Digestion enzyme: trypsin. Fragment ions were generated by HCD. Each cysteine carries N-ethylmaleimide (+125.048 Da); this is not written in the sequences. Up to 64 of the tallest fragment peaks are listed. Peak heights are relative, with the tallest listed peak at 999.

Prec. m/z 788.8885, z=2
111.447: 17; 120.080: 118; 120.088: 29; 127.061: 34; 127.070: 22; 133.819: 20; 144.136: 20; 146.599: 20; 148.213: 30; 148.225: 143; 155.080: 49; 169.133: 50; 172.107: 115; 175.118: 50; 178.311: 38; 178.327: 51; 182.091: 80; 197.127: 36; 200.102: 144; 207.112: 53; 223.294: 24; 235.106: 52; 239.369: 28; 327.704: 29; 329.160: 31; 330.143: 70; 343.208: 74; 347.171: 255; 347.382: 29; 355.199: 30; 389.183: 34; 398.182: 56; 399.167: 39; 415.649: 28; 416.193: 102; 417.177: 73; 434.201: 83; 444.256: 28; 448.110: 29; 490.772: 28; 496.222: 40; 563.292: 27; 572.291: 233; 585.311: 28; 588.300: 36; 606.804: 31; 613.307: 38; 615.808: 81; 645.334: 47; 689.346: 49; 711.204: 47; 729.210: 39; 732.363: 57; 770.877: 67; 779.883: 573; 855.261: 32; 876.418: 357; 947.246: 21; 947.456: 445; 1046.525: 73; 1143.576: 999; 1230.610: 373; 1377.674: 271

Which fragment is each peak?
120.08 = imm F, 169.13 = int PV-CO, 172.11 = a2, 175.12 = y1, 182.09 = b2-H2O, 197.13 = int PV, 200.10 = b2, 207.11 = int FS-CO, 235.11 = int FS, 329.16 = b3-H2O, 330.14 = b3-NH3, 343.21 = y3, 347.17 = b3, 355.20 = int SPVA, 416.19 = b4-H2O, 417.18 = b4-NH3, 434.20 = b4, 444.26 = y4, 563.29 = y13-H2O++, 572.29 = y13++, 588.30 = y6, 606.80 = y14-H2O++, 613.31 = b6-NH3, 615.81 = y14++, 645.33 = y7, 689.35 = y15++, 732.36 = y8, 779.88 = precursor-H2O++, 876.42 = y10, 947.46 = y11, 1046.53 = y12, 1143.58 = y13, 1230.61 = y14, 1377.67 = y15

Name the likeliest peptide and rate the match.
1) QAFSPVASGSGGSTPAR (almost certain, 99%)

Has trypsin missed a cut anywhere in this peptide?
Zero missed sites.

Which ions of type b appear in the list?
b2, b3 and b4.

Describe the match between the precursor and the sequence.
The calculated value is m/z 788.8893, and the resulting error is -1.1 ppm.